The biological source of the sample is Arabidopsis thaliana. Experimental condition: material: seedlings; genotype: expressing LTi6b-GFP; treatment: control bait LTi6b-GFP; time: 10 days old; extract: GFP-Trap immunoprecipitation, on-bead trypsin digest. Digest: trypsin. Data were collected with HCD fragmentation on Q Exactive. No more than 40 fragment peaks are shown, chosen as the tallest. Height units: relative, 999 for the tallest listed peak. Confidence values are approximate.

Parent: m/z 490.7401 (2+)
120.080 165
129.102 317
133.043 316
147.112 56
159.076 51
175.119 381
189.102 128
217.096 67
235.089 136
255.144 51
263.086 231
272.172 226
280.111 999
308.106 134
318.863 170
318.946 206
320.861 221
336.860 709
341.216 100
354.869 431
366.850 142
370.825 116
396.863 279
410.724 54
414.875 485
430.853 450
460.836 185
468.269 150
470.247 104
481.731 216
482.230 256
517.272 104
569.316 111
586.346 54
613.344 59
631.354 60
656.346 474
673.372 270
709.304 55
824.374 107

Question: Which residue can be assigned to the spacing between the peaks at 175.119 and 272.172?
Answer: The gap is 97.053, which matches proline (P), residue mass 97.053.

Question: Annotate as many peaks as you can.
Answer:
175.119	y1+
272.172	y2+
586.346	y5+
673.372	y6+
410.724	y7++
308.106	b2+
709.304	b6+
255.144	y2-NH3+
468.269	y4-NH3+
569.316	y5-NH3+
656.346	y6-NH3+
133.043	a1+
280.111	a2+
481.731	prec-H2O++
482.230	prec-NH3++
159.076	int TG
120.080	F immonium

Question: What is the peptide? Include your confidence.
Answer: C(cam)FSTGRPR (prob. 99%)

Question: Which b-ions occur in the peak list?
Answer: b2 and b6.

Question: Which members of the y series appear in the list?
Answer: y1, y2, y5, y6 and y7.

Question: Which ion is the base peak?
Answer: m/z 280.111: a2+, the first 2 residues (CF), charge 1+, minus CO.

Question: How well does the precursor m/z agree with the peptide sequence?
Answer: Theoretical m/z = 490.7402, thus error = -0.1 ppm.